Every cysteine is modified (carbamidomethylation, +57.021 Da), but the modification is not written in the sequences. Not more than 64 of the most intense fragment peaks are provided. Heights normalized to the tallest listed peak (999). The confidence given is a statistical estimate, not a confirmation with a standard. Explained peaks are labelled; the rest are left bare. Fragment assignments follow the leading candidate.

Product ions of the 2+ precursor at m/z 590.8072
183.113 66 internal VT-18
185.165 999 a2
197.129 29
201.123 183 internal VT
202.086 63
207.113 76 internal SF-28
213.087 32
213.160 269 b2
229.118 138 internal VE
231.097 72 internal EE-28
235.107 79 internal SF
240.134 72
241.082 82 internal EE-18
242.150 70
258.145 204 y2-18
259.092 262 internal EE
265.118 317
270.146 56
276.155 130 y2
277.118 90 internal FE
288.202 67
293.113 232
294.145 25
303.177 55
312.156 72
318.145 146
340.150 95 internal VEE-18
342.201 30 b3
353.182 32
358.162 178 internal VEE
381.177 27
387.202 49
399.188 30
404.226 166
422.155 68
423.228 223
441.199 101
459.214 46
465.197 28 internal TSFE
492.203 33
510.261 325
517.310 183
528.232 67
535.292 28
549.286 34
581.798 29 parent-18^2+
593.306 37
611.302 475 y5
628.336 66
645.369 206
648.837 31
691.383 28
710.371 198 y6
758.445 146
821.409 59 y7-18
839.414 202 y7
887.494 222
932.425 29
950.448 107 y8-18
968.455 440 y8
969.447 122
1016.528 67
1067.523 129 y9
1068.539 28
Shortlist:
- IVEEVTSFEK (confidence 99%)
Modified residues: none
Elemental formula: C53H85N11O19
Theoretical neutral mass: 1179.6023 Da
Intensity explained: 56%
Protein's organism: Leishmania mexicana
Stretches of unproven order: T6-F8, E9-K10
Probably co-isolated: YEELQITAGR (2+), giving b2 293.11, y3 303.18, y4 404.23, b3 422.16, y5 517.31, y6 645.37, y8 887.49

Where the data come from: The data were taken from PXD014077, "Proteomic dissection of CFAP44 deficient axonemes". The sample was sourced from Leishmania mexicana MHOM/GT/2001/U1103. Experimental condition: strain: MHOM/GT/2001/U1103 Cas9 T7; material: flagellar skeletons (axonemes) of promastigotes; genotype: parental (Cas9 T7); extract: detergent- and salt-insoluble flagellar skeleton fraction. The protease here was trypsin. Tandem mass spectra were obtained on Q Exactive by means of HCD fragmentation.